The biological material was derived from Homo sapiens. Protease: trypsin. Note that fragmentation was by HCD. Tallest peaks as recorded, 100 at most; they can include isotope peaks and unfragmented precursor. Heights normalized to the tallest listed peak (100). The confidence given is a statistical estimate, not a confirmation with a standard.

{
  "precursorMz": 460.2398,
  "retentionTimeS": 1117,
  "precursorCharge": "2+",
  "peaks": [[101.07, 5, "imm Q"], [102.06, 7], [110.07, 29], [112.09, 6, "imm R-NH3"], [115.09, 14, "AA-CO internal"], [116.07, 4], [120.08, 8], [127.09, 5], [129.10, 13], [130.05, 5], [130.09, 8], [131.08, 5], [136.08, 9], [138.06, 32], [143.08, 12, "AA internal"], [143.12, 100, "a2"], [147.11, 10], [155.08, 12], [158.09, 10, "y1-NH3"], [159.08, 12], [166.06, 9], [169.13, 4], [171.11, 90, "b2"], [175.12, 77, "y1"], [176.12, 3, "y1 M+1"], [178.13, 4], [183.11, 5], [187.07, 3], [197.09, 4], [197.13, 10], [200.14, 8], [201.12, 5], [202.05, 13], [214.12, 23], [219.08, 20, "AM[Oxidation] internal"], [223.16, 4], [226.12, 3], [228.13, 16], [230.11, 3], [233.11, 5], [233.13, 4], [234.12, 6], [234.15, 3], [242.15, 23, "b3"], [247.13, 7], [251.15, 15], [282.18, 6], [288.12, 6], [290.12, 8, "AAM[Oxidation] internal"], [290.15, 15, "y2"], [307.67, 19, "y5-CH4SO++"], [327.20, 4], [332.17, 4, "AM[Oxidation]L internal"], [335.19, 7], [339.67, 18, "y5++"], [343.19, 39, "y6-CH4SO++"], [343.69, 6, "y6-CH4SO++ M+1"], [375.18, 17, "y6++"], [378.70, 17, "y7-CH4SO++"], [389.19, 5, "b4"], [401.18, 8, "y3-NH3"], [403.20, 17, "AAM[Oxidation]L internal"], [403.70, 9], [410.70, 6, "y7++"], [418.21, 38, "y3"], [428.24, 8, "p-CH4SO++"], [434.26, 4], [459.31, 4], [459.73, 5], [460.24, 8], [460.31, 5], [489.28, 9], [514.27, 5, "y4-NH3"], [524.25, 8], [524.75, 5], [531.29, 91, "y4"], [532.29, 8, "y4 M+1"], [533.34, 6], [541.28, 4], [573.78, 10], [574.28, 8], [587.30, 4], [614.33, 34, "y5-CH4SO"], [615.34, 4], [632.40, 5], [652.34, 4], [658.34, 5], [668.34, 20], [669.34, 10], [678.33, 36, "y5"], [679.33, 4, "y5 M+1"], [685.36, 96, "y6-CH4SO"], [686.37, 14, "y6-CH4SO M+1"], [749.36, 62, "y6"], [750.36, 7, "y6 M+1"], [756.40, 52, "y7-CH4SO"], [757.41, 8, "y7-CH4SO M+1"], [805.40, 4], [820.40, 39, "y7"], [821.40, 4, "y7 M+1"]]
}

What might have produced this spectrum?
VAAM[Oxidation]LQDR
Match probability: 0.99

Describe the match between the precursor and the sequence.
With a calculated m/z of 460.2369, the error comes to +6.2 ppm.

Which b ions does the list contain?
b2, b3 and b4.

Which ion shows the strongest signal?
You are looking at a2 at m/z 143.12, which corresponds to the first 2 residues (VA), charge 1+, minus CO.

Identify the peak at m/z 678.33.
The peak at m/z 678.33 comes from y5, that is, the last 5 residues (MLQDR), charge 1+.